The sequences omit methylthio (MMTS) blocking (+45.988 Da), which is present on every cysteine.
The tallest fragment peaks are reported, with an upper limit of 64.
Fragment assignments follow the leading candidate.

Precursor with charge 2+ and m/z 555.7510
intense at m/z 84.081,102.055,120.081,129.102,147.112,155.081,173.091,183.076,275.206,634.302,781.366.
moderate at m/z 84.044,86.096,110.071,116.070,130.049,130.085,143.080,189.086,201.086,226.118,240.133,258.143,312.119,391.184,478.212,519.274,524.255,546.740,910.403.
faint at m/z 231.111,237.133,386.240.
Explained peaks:
84.04,E-H2O immonium
84.08,K-NH3 immonium
102.06,a1
120.08,F immonium
129.10,y1-H2O
130.09,y1-NH3
147.11,y1
173.09,a2
183.08,b2-H2O
201.09,b2
240.13,int EK-H2O
258.14,int EK
275.21,y2
312.12,b3-H2O
386.24,y3-H2O
391.18,y6^2+
519.27,y4
546.74,precursor-H2O^2+
634.30,y5
781.37,y6
910.40,y7
Leading candidate: EAEFDDEKK 0.99
PTMs: none
Theoretical neutral mass: 1109.4877 Da
Matched intensity: 82%
Protein match: Uncharacterized protein YOL098C (YOL098C, Q12496)
Protein positions: 476-484
Observed mass: 1109.487 Da
Stretches of unproven order: E1-A2, D6-E7

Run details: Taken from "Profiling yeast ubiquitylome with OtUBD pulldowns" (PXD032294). Source organism: Saccharomyces cerevisiae. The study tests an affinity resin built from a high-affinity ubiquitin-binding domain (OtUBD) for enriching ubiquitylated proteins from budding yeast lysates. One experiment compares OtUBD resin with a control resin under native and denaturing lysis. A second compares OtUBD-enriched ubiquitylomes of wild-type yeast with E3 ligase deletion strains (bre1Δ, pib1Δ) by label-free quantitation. Proteolysis was carried out with trypsin. These spectra were measured on Q Exactive.